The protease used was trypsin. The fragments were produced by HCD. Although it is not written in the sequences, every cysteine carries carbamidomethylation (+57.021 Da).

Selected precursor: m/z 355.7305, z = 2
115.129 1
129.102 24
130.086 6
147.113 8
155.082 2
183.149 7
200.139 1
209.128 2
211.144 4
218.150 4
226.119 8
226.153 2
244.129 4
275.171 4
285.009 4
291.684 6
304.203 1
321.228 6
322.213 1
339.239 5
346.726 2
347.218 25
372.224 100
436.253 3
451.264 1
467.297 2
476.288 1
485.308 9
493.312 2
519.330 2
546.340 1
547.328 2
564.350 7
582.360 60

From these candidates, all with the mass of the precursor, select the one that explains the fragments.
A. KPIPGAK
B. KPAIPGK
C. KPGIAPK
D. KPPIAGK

A, namely KPIPGAK.

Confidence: high
Peak assignments:
372.224 y4
582.360 y6
347.218 prec-NH3 2+
129.102 y1-H2O
485.308 y5
226.119 internal-PGA
147.113 y1
183.149 internal-PI-CO
564.350 b6
130.086 y1-NH3
291.684 y6 2+
321.228 b3-H2O
339.239 b3
211.144 internal-PI
275.171 y3
218.150 y2
436.253 internal-PIPGA
547.328 b6-NH3
493.312 b5
155.082 internal-PG
226.153 b2
346.726 prec-H2O 2+
209.128 b2-NH3
322.213 b3-NH3
200.139 y2-H2O
546.340 b6-H2O
476.288 b5-NH3